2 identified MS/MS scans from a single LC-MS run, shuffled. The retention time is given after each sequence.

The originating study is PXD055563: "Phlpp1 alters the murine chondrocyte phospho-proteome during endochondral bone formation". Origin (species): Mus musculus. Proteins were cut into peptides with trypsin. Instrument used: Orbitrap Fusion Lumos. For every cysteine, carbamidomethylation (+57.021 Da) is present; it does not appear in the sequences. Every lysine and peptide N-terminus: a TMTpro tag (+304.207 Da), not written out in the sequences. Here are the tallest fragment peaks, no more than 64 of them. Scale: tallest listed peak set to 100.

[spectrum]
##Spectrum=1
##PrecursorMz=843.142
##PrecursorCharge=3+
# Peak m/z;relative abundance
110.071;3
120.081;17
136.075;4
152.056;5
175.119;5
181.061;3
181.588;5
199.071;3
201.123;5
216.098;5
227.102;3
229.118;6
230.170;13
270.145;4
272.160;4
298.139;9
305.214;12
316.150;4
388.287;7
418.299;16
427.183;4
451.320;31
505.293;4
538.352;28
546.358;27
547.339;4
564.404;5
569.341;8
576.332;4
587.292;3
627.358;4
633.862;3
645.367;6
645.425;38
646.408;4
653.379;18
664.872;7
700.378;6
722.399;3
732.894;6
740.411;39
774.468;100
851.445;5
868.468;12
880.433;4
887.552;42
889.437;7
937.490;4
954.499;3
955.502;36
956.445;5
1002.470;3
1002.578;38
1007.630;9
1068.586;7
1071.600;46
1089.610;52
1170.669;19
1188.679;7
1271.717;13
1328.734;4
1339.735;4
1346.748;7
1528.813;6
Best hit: LQVELDSVTGLLSQSDSK (firm)
Peak annotations: int VT 201.123 | int SQ 216.098 | int VE 229.118 | int TGL 272.160 | int LDS-H2O 298.139 | tag ion 305.214 | int LDS 316.150 | b1 418.299 | y1 451.320 | y2 538.352 | b2 546.358 | b3 645.425 | y3 653.379 | y4-H2O 722.399 | y4 740.411 | b4 774.468 | y5-NH3 851.445 | y5 868.468 | b5 887.552 | y6-H2O 937.490 | y6 955.502 | b6 1002.578 | y7 1068.586 | b7-H2O 1071.600 | b7 1089.610 | b8-H2O 1170.669 | b8 1188.679 | b9-H2O 1271.717 | b10-H2O 1328.734 | y10 1339.735 | b10 1346.748
RT (min): 119.1

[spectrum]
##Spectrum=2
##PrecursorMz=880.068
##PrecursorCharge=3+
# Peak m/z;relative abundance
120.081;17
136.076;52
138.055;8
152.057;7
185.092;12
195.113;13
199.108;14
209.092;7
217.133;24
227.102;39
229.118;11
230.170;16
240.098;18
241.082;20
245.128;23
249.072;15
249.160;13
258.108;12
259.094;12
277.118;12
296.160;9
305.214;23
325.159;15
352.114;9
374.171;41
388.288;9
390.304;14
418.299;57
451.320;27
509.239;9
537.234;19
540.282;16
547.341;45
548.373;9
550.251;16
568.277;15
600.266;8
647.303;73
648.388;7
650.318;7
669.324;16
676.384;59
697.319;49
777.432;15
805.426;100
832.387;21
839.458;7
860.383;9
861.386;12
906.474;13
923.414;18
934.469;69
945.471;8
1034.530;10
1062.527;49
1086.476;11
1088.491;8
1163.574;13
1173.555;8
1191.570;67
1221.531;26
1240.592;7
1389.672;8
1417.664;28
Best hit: IEEEEQEPEPPEPFEYIDD (firm)
Peak annotations: imm(F) 120.081 | imm(Y) 136.076 | int PP 195.113 | int EP-CO 199.108 | int EP-H2O 209.092 | int PF-CO 217.133 | int EP 227.102 | int ID 229.118 | int EQ-H2O 240.098 | int EE-H2O 241.082 | int PF 245.128 | y2 249.072 | int EQ 258.108 | int EE 259.094 | int FE 277.118 | tag ion 305.214 | int EPF 374.171 | a1 390.304 | b1 418.299 | int PFEY 537.234 | b2 547.341 | int PEPPE 550.251 | int PPEPF 568.277 | int PEPFE 600.266 | int PEPPEP 647.303 | a3 648.388 | int PFEYI 650.318 | b3 676.384 | int PPEPFE 697.319 | a4 777.432 | b4 805.426 | a5 906.474 | b5 934.469 | a6 1034.530 | b6 1062.527 | a7 1163.574 | b7-H2O 1173.555 | b7 1191.570 | y10 1221.531 | a9 1389.672 | b9 1417.664
RT (min): 105.9